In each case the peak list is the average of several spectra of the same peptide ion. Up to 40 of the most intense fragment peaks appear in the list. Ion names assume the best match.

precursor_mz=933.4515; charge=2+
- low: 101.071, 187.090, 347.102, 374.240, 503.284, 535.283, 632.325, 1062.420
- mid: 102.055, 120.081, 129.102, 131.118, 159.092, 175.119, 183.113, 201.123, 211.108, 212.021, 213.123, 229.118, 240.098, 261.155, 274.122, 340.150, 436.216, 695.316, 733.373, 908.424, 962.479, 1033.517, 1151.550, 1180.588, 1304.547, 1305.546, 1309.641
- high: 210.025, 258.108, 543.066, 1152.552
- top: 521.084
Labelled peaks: {"y1+ +R": 175.119, "y4+ +SSS": 436.216, "y5+ +V": 535.283, "y6+ +C[Carbamidomethyl]": 695.316, "y8+ +NV": 908.424, "y11+ +GSV": 1151.550, "imm(E)": 102.055}
Best hit: RLC[Carbamidomethyl]EGVGSVNVC[Carbamidomethyl]VSSSR
Match probability: 0.90
Competing matches: nothing close
Calculated mass: 1864.8884 Da
Bonds covered: 6 of 16
Residues whose order the peaks leave open: R1-V6, G7-V9, N10-V11

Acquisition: The sample analysed here came from Homo sapiens. The fragments were produced by HCD.